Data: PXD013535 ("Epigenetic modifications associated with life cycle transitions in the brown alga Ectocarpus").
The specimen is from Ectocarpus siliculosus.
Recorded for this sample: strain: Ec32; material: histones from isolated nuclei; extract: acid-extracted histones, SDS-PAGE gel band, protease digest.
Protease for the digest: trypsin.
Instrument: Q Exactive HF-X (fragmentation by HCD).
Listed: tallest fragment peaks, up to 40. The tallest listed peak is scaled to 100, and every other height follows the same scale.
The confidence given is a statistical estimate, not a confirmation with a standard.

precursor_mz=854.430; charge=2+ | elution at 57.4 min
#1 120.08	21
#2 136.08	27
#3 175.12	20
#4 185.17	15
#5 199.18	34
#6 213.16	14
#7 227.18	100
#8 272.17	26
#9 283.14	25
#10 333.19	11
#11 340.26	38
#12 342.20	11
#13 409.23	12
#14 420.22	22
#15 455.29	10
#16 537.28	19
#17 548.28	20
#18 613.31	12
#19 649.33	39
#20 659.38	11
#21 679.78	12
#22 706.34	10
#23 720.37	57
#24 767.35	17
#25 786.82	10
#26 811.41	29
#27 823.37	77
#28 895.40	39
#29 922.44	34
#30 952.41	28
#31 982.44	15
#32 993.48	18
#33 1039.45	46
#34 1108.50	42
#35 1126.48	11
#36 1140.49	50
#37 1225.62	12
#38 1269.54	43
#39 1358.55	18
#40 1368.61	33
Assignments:
  175.12 y1 +R
  537.28 y5
  952.41 y9
  1039.45 y10 +S
  1140.49 y11 +T
  1269.54 y12 +E
  1368.61 y13 +V
  227.18 b2 +LL
  340.26 b3 +I
  199.18 a2
  185.17 internal-IV-CO
  213.16 internal-IV
  342.20 internal-IVE
  455.29 internal-LIVE
  136.08 Y immonium
Best match: LLIVETSGNEDYAGAR (99%)
Theoretical neutral mass: 1706.8475 Da; Explained intensity: 45%; Backbone bonds with an ion: 8 of 15; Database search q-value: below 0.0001; Source protein: N-acetyltransferase domain-containing protein (Esi_0041_0031, D8LMS1); Taxon: Ectocarpus siliculosus; Measured neutral mass: 1706.845 Da